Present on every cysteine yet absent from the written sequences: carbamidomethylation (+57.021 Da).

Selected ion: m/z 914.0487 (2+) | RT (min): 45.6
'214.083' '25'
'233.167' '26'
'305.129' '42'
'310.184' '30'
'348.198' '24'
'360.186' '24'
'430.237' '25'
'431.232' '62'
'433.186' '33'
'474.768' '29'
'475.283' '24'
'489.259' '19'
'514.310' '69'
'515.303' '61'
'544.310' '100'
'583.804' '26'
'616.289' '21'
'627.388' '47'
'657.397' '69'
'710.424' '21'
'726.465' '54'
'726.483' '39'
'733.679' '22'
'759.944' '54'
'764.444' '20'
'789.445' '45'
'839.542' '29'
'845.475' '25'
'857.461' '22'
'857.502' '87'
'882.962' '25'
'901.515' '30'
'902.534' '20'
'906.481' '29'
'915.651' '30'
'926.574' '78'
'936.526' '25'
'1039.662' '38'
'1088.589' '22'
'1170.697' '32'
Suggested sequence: LPVYAIMISLVIPNKR
Est. probability: 99%
Modifications: none
Calculated monoisotopic mass: 1826.0852 Da
Precursor mass error: -1.3 ppm
Explained intensity: 42%
Precursor neutral mass: 1826.083 Da
Order not shown by the fragments: P2-A5, P13-R16
Marked peaks: {"514.310": "y4", "544.310": "b5", "627.388": "y5", "657.397": "b6", "726.465": "y6", "839.542": "y7", "857.502": "y15²⁺", "901.515": "b8", "926.574": "y8", "1039.662": "y9", "1170.697": "y10"}

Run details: The sample comes from Flavobacterium sp. F52. Experimental condition: strain: DSM2064 (UW101); material: whole cells; medium: minimal A medium with xyloglucan. The protease used was trypsin. The mass spectrometer was Orbitrap Fusion.